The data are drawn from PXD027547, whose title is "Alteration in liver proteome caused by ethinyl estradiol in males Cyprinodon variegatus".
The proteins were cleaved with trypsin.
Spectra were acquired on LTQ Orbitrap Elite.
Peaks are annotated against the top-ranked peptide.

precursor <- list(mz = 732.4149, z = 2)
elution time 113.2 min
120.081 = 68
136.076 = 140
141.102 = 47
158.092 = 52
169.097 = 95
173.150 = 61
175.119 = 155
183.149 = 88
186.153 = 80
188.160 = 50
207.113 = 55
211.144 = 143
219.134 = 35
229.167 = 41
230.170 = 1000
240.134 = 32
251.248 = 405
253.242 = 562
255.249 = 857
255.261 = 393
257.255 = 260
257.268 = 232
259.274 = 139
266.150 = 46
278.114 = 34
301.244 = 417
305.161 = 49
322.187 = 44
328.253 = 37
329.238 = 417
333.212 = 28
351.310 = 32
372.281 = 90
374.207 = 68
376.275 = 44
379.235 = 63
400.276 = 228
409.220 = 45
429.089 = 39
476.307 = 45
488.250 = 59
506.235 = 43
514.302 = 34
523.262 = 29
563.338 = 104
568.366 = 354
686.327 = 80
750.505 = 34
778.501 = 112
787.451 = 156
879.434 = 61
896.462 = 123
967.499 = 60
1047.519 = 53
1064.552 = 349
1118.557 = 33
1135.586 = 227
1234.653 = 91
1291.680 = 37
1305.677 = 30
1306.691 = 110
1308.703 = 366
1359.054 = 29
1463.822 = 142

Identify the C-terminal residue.
Arginine, i.e. R.

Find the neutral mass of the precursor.
Neutral mass: 1462.815 Da; formula: (m/z − 1.00728) × 2.

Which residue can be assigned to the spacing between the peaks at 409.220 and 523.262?
Delta = 114.042; match: asparagine (N) (residue mass 114.043).

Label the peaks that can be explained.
[(175.119, "y1 +R"), (322.187, "y2 +F"), (409.220, "y3 +S"), (523.262, "y4 +N"), (686.327, "y5 +Y"), (896.462, "y7 +PL"), (967.499, "y8 +A"), (1064.552, "y9 +P"), (1135.586, "y10 +A"), (329.238, "b1 +(+229.16)-V"), (400.276, "b2 +A"), (568.366, "b4 +PA"), (778.501, "b6 +PL"), (158.092, "y1-NH3"), (305.161, "y2-NH3"), (506.235, "y4-NH3"), (879.434, "y7-NH3"), (1047.519, "y9-NH3"), (1118.557, "y10-NH3"), (301.244, "a1"), (372.281, "a2"), (750.505, "a6"), (1463.822, "parent"), (240.134, "internal-APA"), (266.150, "internal-PAP"), (374.207, "internal-PLY"), (379.235, "internal-PAPL"), (488.250, "internal-PLYN"), (120.081, "imm F"), (136.076, "imm Y"), (230.170, "tag ion")]

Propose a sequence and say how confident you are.
* (+229.16)-VAPAPLYNSFR	very strong

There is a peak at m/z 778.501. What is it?
m/z: 778.501 | Ion: b6 | Description: the first 6 residues (VAPAPL), charge 1+